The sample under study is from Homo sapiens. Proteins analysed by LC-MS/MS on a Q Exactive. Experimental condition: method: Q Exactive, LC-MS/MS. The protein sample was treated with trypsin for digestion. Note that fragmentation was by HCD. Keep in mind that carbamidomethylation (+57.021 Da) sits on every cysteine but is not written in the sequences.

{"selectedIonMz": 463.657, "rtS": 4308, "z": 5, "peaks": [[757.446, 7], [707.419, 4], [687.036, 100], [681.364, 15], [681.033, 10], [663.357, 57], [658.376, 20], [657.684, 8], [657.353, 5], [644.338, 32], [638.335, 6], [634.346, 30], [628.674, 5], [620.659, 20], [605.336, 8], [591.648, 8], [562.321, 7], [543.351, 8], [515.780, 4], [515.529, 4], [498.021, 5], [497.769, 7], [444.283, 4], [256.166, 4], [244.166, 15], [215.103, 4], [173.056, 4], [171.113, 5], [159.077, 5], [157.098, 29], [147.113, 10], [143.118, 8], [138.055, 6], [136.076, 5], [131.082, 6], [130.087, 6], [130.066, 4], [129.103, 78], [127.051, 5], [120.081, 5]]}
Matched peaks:
147.113: y1 +K
562.321: y14(3+)
605.336: y15(3+) +E
634.346: y16(3+) +S
663.357: y17(3+) +S
687.036: y18(3+) +A
157.098: b2 +VG
256.166: b3 +V
130.087: y1-NH3
644.338: y5-H2O
129.103: a2
131.082: int(AS-CO)
143.118: int(VA-CO)
159.077: int(AS)
171.113: int(VA)
Best candidate: VGVASSEELARQRGVLERTEK - strong
Theoretical neutral mass: 2313.2401 Da; Backbone bonds with an ion: 7 of 20; Taxon: Homo sapiens; Stretches of unproven order: V1-G2, E8-E20